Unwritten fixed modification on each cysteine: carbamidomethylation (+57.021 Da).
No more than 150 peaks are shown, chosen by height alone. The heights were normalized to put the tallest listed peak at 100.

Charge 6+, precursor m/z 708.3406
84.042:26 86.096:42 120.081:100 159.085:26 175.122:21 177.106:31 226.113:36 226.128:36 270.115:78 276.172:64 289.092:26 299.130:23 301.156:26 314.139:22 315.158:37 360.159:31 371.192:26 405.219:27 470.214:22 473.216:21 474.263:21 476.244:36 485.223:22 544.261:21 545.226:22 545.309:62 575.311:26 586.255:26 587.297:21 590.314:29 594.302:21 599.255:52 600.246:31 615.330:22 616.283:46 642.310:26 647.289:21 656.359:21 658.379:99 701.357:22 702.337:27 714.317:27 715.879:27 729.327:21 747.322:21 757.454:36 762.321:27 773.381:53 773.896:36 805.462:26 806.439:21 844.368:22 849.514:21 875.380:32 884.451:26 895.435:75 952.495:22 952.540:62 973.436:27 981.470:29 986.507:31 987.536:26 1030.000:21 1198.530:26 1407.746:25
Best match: SNTGGQAFPQCVFDHWQILPGDPFDNSSRPSQVVAETR
Posterior probability: 0.60
Competing matches: another sequence or form (0.40)
Measured neutral mass: 4244.000 Da
Annotation: y4 at 476.244 | y5 at 575.311 | y9 at 986.507 | y11²⁺ at 615.330 | y13²⁺ at 715.879 | y14²⁺ at 773.381 | y16²⁺ at 895.435 | y18²⁺ at 981.470 | y19²⁺ at 1030.000 | b6 at 545.226 | y6-H2O at 656.359 | imm. L/I at 86.096 | imm. F at 120.081

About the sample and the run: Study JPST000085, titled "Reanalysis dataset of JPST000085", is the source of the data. The material is from Homo sapiens. Sample conditions: strain: 585A1 induced pluripotent stem cell line; material: cells. Cleaved with trypsin. Spectrometer: TripleTOF 5600.